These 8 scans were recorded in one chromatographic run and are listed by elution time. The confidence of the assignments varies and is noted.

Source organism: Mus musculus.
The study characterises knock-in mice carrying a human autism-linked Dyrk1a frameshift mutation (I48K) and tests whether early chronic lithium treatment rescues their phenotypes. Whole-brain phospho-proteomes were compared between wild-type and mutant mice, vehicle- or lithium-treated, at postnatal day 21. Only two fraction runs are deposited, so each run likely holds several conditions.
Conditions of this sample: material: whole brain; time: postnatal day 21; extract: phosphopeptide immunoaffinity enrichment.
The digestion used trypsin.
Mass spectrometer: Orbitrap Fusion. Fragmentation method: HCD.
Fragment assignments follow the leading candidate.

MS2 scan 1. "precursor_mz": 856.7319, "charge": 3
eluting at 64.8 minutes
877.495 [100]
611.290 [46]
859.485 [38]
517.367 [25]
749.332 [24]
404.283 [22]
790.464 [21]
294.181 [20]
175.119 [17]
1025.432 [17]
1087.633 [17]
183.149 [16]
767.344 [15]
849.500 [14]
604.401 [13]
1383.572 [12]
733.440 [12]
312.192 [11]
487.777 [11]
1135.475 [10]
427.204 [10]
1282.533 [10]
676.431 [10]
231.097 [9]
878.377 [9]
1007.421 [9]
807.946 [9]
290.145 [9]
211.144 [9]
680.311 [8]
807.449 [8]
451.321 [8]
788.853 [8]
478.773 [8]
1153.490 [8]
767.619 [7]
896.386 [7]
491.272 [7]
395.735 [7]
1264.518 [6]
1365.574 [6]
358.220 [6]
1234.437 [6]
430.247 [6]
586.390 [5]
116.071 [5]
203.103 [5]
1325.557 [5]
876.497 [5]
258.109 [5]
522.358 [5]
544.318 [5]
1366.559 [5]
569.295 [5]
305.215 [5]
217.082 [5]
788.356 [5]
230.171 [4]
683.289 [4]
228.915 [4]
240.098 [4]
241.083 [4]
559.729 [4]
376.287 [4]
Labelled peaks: 175.119 is y1 +R, 290.145 is y2 +D, 427.204 is y3 +H, 611.290 is y5 +PS, 404.283 is b1 +[TMTpro]-V, 517.367 is b2 +I, 604.401 is b3 +S, 733.440 is b4 +E, 790.464 is b5 +G, 877.495 is b6 +S, 1087.633 is b8 +PL, 680.311 is y6-H3PO4, 767.344 is y7-H3PO4, 896.386 is y8-H3PO4, 1025.432 is y9-H3PO4, 1153.490 is y10-H3PO4, 1234.437 is y10-NH3, 1282.533 is y11-H3PO4, 1383.572 is y12-H3PO4, 586.390 is b3-H2O, 859.485 is b6-H2O, 376.287 is a1, 849.500 is a6, 183.149 is int. PL-CO, 203.103 is int. TE-CO, 211.144 is int. PL, 217.082 is int. SE, 231.097 is int. TE, 240.098 is int. EQ-H2O, 258.109 is int. EQ, 294.181 is int. PLT-H2O, 312.192 is int. PLT, 569.295 is int. PLTEQ, 305.215 is whole tag
Top candidate: [TMTpro]-VISEGSPLTEQEESS[Phospho]PSHDR [98%]
Chemical formula: C97[13C]7H168N27[15N]2O44P; Calculated monoisotopic mass: 2567.1713 Da

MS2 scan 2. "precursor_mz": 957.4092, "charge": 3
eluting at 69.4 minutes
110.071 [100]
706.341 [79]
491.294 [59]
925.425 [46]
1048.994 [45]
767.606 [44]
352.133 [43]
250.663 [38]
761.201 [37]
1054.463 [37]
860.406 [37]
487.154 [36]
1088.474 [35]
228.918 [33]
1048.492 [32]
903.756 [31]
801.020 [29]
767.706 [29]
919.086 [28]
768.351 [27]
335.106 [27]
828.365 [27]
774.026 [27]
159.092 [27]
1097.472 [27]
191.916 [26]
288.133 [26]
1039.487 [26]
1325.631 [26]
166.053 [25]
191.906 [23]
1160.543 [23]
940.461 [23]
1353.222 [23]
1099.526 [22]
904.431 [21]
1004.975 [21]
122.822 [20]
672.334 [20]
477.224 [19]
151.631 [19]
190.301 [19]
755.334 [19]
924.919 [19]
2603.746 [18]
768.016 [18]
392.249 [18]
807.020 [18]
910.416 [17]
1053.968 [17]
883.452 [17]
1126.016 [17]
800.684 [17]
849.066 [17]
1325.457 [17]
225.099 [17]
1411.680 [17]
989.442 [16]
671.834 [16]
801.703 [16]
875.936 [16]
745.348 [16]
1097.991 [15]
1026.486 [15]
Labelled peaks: 166.053 is y1 +M[Oxidation], 352.133 is y2 +W, 392.249 is b1 +[TMTpro]-S, 883.452 is b5, 1099.526 is b7 +SE, 671.834 is b9^2 +SR, 755.334 is b10^2 +S[Phospho], 860.406 is b12^2 +PL, 924.919 is b13^2 +E, 989.442 is b14^2 +E, 1053.968 is b15^2 +E, 1097.472 is b16^2 +S, 288.133 is y2-CH4SO, 1325.631 is b9-NH3, 1411.680 is b10-H3PO4, 706.341 is b10-H3PO4^2, 875.936 is b13-H3PO4^2, 940.461 is b14-H3PO4^2, 1004.975 is b15-H3PO4^2, 1048.492 is b16-H3PO4^2, 1088.474 is b16-H2O^2, 1160.543 is b18-H3PO4^2, 110.071 is H immonium, 159.092 is W immonium, 672.334 is b9^2 13C, 1048.994 is b16-H3PO4^2 13C, 1054.463 is b15^2 13C
Top candidate: [TMTpro]-SQFSESESRS[Phospho]PLEEESHSTWM[Oxidation] [98%]
Chemical formula: C111[13C]7H178N29[15N]2O48PS; Calculated monoisotopic mass: 2869.2074 Da; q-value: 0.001

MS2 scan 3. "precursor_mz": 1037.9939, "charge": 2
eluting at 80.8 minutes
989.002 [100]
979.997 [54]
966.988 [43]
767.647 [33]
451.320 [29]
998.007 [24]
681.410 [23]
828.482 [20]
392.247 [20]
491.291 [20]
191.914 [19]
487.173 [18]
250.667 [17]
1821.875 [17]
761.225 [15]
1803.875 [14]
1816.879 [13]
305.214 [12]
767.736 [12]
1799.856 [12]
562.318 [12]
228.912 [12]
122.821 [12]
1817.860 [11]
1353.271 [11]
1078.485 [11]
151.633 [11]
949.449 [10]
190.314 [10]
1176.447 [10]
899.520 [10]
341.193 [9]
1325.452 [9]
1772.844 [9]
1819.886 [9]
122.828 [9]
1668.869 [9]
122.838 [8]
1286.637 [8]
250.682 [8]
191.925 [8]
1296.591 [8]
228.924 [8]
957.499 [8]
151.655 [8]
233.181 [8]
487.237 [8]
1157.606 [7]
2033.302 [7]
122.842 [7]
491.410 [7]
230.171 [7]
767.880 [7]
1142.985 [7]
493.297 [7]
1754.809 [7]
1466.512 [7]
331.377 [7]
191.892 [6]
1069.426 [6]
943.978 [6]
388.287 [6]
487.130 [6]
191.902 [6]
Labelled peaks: 451.320 is y1 +K[TMTpro], 681.410 is y3 +TE, 828.482 is y4 +F, 899.520 is y5 +A, 1157.606 is y7 +EE, 1286.637 is y8 +E, 392.247 is b1 +[TMTpro]-S, 493.297 is b2 +T, 1176.447 is b7, 562.318 is b3-H3PO4, 949.449 is b6-H3PO4, 1078.485 is b7-H3PO4, 1296.591 is b9-H3PO4, 989.002 is precursor-H3PO4^2, 305.214 is whole tag
Top candidate: [TMTpro]-STS[Phospho]EEEEAFTEK[TMTpro] [95%]
Chemical formula: C73[13C]14H138N15[15N]4O36P; Calculated monoisotopic mass: 2073.9641 Da; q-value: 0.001

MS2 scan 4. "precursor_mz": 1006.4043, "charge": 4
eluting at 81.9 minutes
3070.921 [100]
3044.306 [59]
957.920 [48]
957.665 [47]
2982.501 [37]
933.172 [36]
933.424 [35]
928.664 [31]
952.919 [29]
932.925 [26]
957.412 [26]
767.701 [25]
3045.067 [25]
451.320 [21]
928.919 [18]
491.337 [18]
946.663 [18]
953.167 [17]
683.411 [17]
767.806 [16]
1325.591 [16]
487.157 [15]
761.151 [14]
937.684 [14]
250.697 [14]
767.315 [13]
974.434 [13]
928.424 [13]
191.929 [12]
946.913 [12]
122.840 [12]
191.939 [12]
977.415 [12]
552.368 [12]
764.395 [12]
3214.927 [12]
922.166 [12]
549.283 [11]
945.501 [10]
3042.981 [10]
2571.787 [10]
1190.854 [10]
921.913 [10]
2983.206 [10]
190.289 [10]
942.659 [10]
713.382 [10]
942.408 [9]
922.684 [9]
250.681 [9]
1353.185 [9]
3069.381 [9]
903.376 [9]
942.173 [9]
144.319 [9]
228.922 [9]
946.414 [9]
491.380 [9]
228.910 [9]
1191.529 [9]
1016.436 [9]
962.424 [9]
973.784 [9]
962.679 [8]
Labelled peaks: 451.320 is y1 +K[TMTpro], 552.368 is y2 +T, 683.411 is y3 +M, 945.501 is y5 +FD, 549.283 is b2 +[TMTpro]-ED, 767.315 is b10^2, 764.395 is y10-H3PO4^2, 962.424 is y13-H3PO4^2
Top candidate: [TMTpro]-EDGC[Carbamidomethyl]HERDDDTTS[Phospho]VNS[Phospho]DRS[Phospho]EEVFDMTK[TMTpro] [35%]; [TMTpro]-EDGC[Carbamidomethyl]HERDDDTT[Phospho]SVNS[Phospho]DRS[Phospho]EEVFDMTK[TMTpro] [20%]; [TMTpro]-EDGC[Carbamidomethyl]HERDDDT[Phospho]TSVNS[Phospho]DRS[Phospho]EEVFDMTK[TMTpro] [15%]

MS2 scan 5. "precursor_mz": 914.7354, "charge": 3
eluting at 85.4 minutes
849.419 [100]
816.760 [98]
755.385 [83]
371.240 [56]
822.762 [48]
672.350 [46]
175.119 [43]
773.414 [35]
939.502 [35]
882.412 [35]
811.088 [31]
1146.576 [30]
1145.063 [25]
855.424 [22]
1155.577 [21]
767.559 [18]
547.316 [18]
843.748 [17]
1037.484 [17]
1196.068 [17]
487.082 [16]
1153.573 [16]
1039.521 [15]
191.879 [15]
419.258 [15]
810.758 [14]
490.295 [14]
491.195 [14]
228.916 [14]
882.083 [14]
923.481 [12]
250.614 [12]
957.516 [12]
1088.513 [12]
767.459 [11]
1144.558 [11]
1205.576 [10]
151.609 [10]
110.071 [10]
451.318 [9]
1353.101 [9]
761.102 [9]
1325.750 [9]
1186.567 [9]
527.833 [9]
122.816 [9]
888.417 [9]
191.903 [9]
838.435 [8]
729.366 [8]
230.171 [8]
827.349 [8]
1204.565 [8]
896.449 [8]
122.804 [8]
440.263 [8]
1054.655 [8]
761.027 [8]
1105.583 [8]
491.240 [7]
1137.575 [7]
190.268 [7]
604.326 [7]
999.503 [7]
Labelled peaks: 175.119 is y1 +R, 371.240 is y3 +PV, 419.258 is b1 +[TMTpro]-N, 490.295 is b2 +A, 547.316 is b3 +G, 773.414 is b5 +PE, 999.503 is b7 +PE, 672.350 is b10^2 +TSR, 440.263 is y4-H3PO4, 827.349 is y7-H3PO4, 1037.484 is y9-H3PO4, 755.385 is b12-H3PO4^2, 882.083 is precursor-H3PO4^3, 882.412 is precursor-H3PO4^3 13C
Top candidate: [TMTpro]-NAGPEPETSRPS[Phospho]PLGS[Phospho]YS[Phospho]PVR [70%]; [TMTpro]-NAGPEPETSRPS[Phospho]PLGSY[Phospho]S[Phospho]PVR [25%]

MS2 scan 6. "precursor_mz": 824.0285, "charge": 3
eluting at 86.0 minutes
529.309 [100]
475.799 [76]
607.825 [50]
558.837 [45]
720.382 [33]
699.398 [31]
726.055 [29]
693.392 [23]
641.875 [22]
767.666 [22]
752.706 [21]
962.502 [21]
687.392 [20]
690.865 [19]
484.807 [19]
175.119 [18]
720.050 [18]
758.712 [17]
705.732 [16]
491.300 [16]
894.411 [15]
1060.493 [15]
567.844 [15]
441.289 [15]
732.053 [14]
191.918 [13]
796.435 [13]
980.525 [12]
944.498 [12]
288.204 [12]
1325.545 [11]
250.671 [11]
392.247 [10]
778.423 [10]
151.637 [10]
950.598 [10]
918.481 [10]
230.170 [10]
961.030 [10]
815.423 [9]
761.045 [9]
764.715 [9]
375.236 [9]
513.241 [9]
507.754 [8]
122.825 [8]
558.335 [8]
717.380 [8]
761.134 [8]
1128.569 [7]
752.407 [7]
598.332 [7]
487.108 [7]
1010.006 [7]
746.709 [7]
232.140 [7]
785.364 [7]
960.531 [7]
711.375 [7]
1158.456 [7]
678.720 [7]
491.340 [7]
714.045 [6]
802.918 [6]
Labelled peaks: 175.119 is y1 +R, 288.204 is y2 +L, 375.236 is y3 +S, 529.309 is y5 +PG, 894.411 is y8 +PTS[Phospho], 1158.456 is y10 +PS[Phospho], 392.247 is b1 +[TMTpro]-S, 441.289 is b3^2 +GK[TMTpro], 598.332 is y6-H3PO4, 796.435 is y8-H3PO4, 1060.493 is y10-H3PO4, 950.598 is b4-H3PO4, 475.799 is b4-H3PO4^2, 607.825 is b6-H3PO4^2
Top candidate: [TMTpro]-SGK[TMTpro]S[Phospho]PS[Phospho]PS[Phospho]PTS[Phospho]PGSLR [98%]
Chemical formula: C80[13C]14H162N22[15N]4O42P4; Calculated monoisotopic mass: 2469.0642 Da

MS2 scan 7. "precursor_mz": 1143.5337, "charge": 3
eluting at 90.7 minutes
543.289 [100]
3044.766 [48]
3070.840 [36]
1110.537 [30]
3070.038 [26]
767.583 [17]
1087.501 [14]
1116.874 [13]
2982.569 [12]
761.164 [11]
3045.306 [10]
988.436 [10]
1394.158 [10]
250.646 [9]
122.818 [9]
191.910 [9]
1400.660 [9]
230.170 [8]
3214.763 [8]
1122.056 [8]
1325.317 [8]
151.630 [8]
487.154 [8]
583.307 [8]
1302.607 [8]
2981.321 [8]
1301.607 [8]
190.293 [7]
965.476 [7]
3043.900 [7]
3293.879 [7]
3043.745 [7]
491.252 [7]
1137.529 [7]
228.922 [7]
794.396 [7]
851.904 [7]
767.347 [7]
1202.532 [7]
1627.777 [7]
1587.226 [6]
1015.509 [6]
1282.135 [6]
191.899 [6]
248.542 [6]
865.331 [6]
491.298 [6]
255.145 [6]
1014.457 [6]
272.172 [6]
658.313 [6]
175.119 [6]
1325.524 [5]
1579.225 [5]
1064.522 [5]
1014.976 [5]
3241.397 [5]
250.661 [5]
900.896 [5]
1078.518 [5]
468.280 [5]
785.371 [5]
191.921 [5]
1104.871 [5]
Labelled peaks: 175.119 is y1 +R, 272.172 is y2 +P, 543.289 is y5 +PSS, 658.313 is y6 +D, 988.436 is y9 +SNE, 1087.501 is y10 +V, 1202.532 is y11 +D, 1301.607 is y12 +V, 1400.660 is y13 +V, 1627.777 is y15 +NL, 1282.135 is y21^2, 468.280 is b1 +[TMTpro]-Y, 583.307 is b2 +D, 865.331 is b4 +S[Phospho]D, 900.896 is b10^2, 1014.457 is b12^2 +NL, 255.145 is y2-NH3, 767.347 is b4-H3PO4, 794.396 is b9-H3PO4^2, 851.904 is b10-H3PO4^2, 965.476 is b12-H3PO4^2, 1122.056 is b15-H3PO4^2, 1394.158 is b20-H3PO4^2, 1110.537 is precursor-H3PO4^3, 1137.529 is precursor-NH3^3, 1302.607 is y12 13C
Top candidate: [TMTpro]-YDS[Phospho]DGEK[TMTpro]SDDNLVVDVSNEDPSSPR with an M+1 precursor [90%]; [TMTpro]-YDSDGEK[TMTpro]S[Phospho]DDNLVVDVSNEDPSSPR with an M+1 precursor [10%]
Chemical formula: C127[13C]14H222N33[15N]4O59P; Calculated monoisotopic mass: 3426.5597 Da; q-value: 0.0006

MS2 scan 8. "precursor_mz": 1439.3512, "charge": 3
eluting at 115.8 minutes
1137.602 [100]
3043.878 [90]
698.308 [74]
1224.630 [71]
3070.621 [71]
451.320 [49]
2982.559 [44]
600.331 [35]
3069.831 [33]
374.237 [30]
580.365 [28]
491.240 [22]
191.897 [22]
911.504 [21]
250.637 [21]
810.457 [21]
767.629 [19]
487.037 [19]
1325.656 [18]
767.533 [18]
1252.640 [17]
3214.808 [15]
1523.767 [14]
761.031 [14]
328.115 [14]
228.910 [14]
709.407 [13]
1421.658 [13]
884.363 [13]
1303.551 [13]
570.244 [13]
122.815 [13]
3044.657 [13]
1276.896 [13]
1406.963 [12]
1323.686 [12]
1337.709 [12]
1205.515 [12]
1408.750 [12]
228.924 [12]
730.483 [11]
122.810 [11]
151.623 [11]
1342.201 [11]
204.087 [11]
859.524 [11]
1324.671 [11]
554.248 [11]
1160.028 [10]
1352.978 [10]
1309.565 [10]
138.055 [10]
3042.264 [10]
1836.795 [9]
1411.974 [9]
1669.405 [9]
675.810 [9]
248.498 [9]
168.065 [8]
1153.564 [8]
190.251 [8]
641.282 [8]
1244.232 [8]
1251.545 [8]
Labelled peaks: 451.320 is y1 +K[TMTpro], 580.365 is y2 +E, 709.407 is y3 +E, 810.457 is y4 +T, 911.504 is y5 +T, 1137.602 is y7 +PE, 1224.630 is y8 +S, 1337.709 is y9 +L, 1408.750 is y10 +A, 1523.767 is y11 +D, 698.308 is b3 +[TMTpro]-S[Phospho]PE, 1251.545 is b8, 1421.658 is b10 +VA, 1836.795 is b14, 600.331 is b3-H3PO4, 1153.564 is b8-H3PO4, 1252.640 is b9-H3PO4, 1323.686 is b10-H3PO4, 328.115 is int. PDD, 554.248 is int. PPTEE, 570.244 is int. PDDLE, 641.282 is int. PDDLEA
Top candidate: [TMTpro]-S[Phospho]PEPPTEEVAAETNSTPDDLEAQDALSPETTEEK[TMTpro] [90%]
Chemical formula: C166[13C]14H286N39[15N]4O76P; Calculated monoisotopic mass: 4314.9925 Da; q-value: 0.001